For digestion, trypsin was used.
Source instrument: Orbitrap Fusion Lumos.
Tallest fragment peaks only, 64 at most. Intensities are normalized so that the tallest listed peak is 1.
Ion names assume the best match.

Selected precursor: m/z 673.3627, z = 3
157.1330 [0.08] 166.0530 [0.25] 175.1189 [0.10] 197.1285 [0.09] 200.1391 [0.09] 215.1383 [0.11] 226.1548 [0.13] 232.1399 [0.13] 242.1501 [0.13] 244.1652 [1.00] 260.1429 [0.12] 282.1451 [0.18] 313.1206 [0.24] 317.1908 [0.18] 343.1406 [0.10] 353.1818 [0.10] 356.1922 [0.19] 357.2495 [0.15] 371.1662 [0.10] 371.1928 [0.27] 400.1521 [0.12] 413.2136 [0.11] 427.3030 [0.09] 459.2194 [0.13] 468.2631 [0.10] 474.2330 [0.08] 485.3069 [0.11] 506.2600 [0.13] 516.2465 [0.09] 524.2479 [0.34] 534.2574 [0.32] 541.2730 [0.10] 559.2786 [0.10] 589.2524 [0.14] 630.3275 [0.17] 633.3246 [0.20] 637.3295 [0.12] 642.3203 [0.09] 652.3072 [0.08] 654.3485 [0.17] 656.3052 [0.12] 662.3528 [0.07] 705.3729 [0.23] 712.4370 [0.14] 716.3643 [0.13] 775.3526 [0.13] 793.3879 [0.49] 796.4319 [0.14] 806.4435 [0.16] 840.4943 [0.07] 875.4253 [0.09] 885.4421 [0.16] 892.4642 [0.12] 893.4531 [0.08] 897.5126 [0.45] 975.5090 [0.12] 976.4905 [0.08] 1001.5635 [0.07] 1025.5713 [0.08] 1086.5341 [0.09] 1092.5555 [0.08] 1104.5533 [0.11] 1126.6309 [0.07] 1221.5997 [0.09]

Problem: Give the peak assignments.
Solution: 244.1652 y2 +PK | 357.2495 y3 +I | 485.3069 y4 +Q | 712.4370 y6 +NI | 840.4943 y7 +Q | 897.5126 y8 +G | 1025.5713 y9 +Q | 1126.6309 y10 +T | 260.1429 b2 +MK | 630.3275 b6 | 793.3879 b7 +Y | 892.4642 b8 +V | 226.1548 y2-H2O | 541.2730 b5-H2O | 875.4253 b8-NH3 | 975.5090 b9-H2O | 976.4905 b9-NH3 | 356.1922 internal-QNI | 371.1928 internal-PTTA | 413.2136 internal-GQNI | 534.2574 internal-PTTAY | 633.3246 internal-PTTAYV

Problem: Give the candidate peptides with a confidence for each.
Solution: MKPTTAYVTQGQNIQIPK (prob. 0.99)

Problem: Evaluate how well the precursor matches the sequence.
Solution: The theoretical m/z is 673.3628, which gives an error of -0.2 ppm.

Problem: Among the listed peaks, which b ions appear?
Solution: b2, b6, b7 and b8.